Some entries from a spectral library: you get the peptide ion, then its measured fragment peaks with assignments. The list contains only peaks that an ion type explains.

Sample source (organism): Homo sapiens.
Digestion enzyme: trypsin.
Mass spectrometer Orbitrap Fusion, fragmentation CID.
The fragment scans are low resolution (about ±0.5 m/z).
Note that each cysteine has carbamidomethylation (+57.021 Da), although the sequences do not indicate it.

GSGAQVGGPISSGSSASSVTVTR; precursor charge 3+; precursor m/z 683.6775
175.2 0.11 <y1>
456.5 0.08 <b11²⁺>
476.4 0.43 <y4>
477.4 0.16 <y4 13C>
500.3 0.30 <b6>
501.3 0.13 <b6 13C>
575.4 0.31 <y5>
614.3 0.19 <b8>
644.5 0.08 <y6-H2O>
662.4 0.33 <y6>
749.4 1.00 <y7>
750.5 0.60 <y7 13C>
820.6 0.40 <y8>
824.6 0.36 <b10>
825.5 0.20 <b10 13C>
907.6 0.24 <y9>
908.6 0.14 <y9 13C>
911.5 0.09 <b11>
994.7 0.12 <y10>
1051.6 0.09 <y11>
1124.6 0.08 <b14-H2O>
1225.7 0.12 <y13>
Reliability: firm, 99%

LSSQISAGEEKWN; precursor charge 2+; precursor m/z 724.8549
159.1 0.08 <W immonium>
201.0 0.08 <b2>
302.2 0.07 <y2-NH3>
319.2 0.10 <y2>
398.2 0.23 <b4-H2O>
416.2 0.25 <b4>
417.2 0.09 <b4 13C>
447.2 0.16 <y3>
501.4 0.10 <a5>
529.2 0.35 <b5>
530.3 0.16 <b5 13C>
576.4 0.14 <y4>
581.3 0.07 <y10²⁺>
625.1 0.40 <y11²⁺>
687.4 0.23 <b7>
705.5 0.09 <y5>
762.4 0.53 <y6>
833.3 0.43 <y7>
834.4 0.22 <y7 13C>
873.5 0.08 <b9>
920.5 1.00 <y8>
1002.5 0.07 <b10>
1033.6 0.30 <y9>
1130.6 0.09 <b11>
1144.5 0.08 <y10-NH3>
1248.6 0.09 <y11>
1317.7 0.07 <y12-H2O>
Reliability: firm, 99%